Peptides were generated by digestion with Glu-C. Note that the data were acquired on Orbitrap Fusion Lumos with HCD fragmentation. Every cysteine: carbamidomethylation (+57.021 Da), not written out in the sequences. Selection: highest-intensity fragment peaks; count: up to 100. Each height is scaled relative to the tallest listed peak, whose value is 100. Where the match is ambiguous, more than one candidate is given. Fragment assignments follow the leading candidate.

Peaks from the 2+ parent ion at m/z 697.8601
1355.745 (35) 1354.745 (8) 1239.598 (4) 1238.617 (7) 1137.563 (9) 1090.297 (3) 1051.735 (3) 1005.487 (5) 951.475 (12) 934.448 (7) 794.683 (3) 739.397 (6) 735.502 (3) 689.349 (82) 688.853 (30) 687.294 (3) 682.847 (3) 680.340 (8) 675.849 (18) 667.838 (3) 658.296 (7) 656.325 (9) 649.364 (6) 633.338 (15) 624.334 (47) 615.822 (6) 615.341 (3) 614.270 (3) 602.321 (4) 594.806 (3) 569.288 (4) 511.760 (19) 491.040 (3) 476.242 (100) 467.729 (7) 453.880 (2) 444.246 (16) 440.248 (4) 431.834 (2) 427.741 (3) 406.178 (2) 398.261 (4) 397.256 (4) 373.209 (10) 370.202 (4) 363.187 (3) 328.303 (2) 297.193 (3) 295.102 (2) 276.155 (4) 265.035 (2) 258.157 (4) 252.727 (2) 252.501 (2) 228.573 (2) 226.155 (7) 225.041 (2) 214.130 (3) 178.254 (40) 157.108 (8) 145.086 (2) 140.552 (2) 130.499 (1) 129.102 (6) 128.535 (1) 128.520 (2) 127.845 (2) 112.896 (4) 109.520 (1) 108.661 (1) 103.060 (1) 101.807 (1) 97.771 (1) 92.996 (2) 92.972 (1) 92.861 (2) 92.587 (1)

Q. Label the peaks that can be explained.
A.
| m/z | ion |
|---|---|
| 226.155 | int. PK |
| 258.157 | b2 |
| 276.155 | y2 |
| 297.193 | int. APK |
| 370.202 | b6 2+ |
| 373.209 | y3 |
| 444.246 | y4 |
| 467.729 | b8-NH3 2+ |
| 476.242 | b8 2+ |
| 511.760 | b9 2+ |
| 569.288 | y10 2+ |
| 615.822 | b11-NH3 2+ |
| 624.334 | b11 2+ |
| 656.325 | y6 |
| 688.853 | prec-H2O 2+ |
| 689.349 | prec-NH3 2+ |
| 739.397 | b6 |
| 934.448 | b8-NH3 |
| 951.475 | b8 |
| 1005.487 | b9-NH3 |
| 1137.563 | y10 |
| 1238.617 | y11 |

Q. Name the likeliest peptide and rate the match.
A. RTPNNRPDAPKE
Match probability: 99%

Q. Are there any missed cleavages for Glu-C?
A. Count: 0.